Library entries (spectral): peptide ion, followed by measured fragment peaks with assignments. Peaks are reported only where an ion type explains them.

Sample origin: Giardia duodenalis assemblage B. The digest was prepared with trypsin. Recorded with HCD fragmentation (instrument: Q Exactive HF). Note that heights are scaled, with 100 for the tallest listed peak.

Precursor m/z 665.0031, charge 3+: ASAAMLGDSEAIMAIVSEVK
147.1127 49 y1
157.1333 33 internal AI-CO
159.0760 10 b2
159.1128 10 internal VS-CO
175.0903 12 internal AM-CO
185.1283 39 internal AI
185.1657 17 internal IV-CO
187.1072 7 internal VS
189.0881 7 internal SE-CO
203.0851 13 internal AM
212.1027 38 b3-H2O
213.1597 13 internal IV
217.0811 18 internal SE
217.1370 22 internal ML-CO
230.1131 16 b3
245.1307 12 internal ML
246.1810 34 y2
288.1183 7 internal SEA
301.1503 21 b4
316.1687 12 internal AML
357.2132 11 y3-H2O
375.2232 8 y3
414.1808 11 b5-H2O
429.2363 7 internal IVSE
432.1910 13 b5
462.2575 57 y4
527.2603 10 b6-H2O
545.2708 17 b6
561.3237 71 y5
602.2975 8 b7
674.4088 71 y6
717.3213 7 b8
745.4477 94 y7
876.4828 100 y8
915.3952 9 b10-H2O
933.3913 19 b10
986.4149 16 b11-H2O
989.5607 24 y9
1004.4401 42 b11
1060.5945 14 y10
1117.5187 16 b12
Assignment confidence: 99%